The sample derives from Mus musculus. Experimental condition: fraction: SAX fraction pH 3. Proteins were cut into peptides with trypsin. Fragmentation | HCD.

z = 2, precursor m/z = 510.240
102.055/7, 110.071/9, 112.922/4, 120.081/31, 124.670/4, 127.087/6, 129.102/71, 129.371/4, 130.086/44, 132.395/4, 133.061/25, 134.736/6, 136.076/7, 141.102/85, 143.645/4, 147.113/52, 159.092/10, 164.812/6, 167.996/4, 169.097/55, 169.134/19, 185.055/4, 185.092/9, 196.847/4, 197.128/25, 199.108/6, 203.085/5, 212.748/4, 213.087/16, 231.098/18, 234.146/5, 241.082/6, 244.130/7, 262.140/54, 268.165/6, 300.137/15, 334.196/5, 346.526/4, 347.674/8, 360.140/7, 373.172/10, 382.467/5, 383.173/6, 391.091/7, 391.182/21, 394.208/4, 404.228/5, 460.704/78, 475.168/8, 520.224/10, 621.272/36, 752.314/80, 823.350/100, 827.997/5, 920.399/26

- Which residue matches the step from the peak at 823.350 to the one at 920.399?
  Between the peaks lies a gap of 97.049, matching proline (P), for which the residue mass is 97.053.

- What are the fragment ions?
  [(147.113, "y1"), (262.140, "y2"), (391.182, "y3"), (520.224, "y4"), (621.272, "y5"), (752.314, "y6"), (823.350, "y7"), (920.399, "y8"), (460.704, "y8++"), (197.128, "b2"), (268.165, "b3"), (129.102, "y1-H2O"), (130.086, "y1-NH3"), (244.130, "y2-H2O"), (373.172, "y3-H2O"), (169.134, "a2"), (141.102, "int(PA-CO)"), (169.097, "int(PA)"), (203.085, "int(AM)"), (213.087, "int(TE-H2O)"), (231.098, "int(TE)"), (300.137, "int(PAM)"), (360.140, "int(TEE)"), (475.168, "int(TEED)"), (102.055, "immonium E")]

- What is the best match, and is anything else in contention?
  VPAMTEEDK [99%]

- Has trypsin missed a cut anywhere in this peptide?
  None were missed.

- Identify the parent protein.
  Elongation factor Tu, mitochondrial (Tufm, Q8BFR5), residues 439 to 447.